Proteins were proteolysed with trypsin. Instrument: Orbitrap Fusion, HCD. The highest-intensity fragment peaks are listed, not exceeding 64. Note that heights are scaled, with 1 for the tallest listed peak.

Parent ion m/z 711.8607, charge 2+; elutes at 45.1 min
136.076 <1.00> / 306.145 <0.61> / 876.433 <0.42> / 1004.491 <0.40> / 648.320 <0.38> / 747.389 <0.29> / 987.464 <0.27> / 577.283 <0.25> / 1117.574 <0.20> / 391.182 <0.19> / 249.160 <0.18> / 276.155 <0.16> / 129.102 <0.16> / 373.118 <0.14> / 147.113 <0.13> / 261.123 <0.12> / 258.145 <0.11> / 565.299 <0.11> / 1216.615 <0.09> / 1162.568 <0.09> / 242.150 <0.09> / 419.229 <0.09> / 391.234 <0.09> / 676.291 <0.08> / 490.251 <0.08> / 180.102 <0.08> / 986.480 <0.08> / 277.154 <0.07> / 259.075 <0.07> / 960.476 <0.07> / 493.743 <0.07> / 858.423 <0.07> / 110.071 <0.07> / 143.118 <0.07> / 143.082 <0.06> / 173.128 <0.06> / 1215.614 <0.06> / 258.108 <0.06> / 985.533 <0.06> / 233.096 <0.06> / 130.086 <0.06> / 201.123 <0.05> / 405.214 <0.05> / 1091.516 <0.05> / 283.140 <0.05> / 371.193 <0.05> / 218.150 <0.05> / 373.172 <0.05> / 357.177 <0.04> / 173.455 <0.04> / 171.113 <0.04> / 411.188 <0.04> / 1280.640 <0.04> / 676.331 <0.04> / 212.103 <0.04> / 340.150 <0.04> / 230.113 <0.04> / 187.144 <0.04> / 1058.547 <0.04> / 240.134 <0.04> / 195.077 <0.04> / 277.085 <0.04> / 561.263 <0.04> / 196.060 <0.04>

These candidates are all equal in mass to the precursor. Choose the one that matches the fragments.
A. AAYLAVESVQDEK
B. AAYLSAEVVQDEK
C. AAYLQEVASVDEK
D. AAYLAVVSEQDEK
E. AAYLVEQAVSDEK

Answer: C, AAYLQEVASVDEK. Compare the matched b and y ions: 10 for A, 10 for B, 15 for C, 10 for D and 12 for E.

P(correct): 0.99
Fragment ions: y1 147.113; y2 276.155; y3 391.182; y4 490.251; y5 577.283; y6 648.320; y7 747.389; y8 876.433; y9 1004.491; y10 1117.574; y11 1280.640; b2 143.082; b3 306.145; b4 419.229; b6 676.331; y1-H2O 129.102; y1-NH3 130.086; y2-H2O 258.145; y3-H2O 373.172; y8-H2O 858.423; y9-H2O 986.480; y9-NH3 987.464; y9-H2O++ 493.743; a4 391.234; internal VA-CO 143.118; internal VA 171.113; internal QE-CO 230.113; internal LQ 242.150; internal YL-CO 249.160; internal QE 258.108; internal YL 277.154; internal QEV 357.177; internal LQE 371.193; internal YLQ 405.214; Imm-Y 136.076